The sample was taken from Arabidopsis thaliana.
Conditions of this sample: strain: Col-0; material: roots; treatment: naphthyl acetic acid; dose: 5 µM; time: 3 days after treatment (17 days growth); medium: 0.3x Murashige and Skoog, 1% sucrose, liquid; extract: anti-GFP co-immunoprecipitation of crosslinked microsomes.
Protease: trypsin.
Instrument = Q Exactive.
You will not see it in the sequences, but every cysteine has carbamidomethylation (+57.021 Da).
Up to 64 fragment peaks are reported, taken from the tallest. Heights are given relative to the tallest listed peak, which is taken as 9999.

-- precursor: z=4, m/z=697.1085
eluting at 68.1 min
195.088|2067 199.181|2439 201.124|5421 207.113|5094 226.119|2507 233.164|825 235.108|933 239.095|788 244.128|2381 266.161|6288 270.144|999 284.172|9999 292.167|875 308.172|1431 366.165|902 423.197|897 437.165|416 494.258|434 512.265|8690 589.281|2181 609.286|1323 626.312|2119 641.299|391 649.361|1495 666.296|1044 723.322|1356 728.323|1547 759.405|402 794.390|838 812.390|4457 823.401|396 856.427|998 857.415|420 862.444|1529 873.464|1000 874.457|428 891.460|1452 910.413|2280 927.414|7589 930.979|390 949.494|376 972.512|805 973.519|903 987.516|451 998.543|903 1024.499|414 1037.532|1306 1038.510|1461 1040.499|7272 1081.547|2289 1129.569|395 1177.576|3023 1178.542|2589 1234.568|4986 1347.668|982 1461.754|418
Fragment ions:
y2: 284.172
y4: 512.265
y7: 927.414
y8: 1040.499
y2-H2O: 266.161
b2: 201.124
int SF-CO: 207.113
y10: 1234.568
y6: 812.390
y9: 1177.576
int DK: 244.128
y9 2+: 589.281
y5: 626.312
int GH: 195.088
y21 3+: 862.444
y22 3+: 891.460
int LGH: 308.172
y5-NH3: 609.286
b15 2+: 873.464
b3-H2O: 270.144
y11: 1347.668
int SF: 235.108
int GHLD: 423.197
int KY: 292.167
b17 2+: 987.516
y4-H2O: 494.258
int SSFD: 437.165
b7-H2O: 823.401
Best match: LSSFDKYKQEVLLGHLDWNPMHK
Confidence: 0.99
PTMs: none
Chemical formula: C128H193N33O35S
Calculated monoisotopic mass: 2784.4058 Da
Share of listed intensity explained: 73%
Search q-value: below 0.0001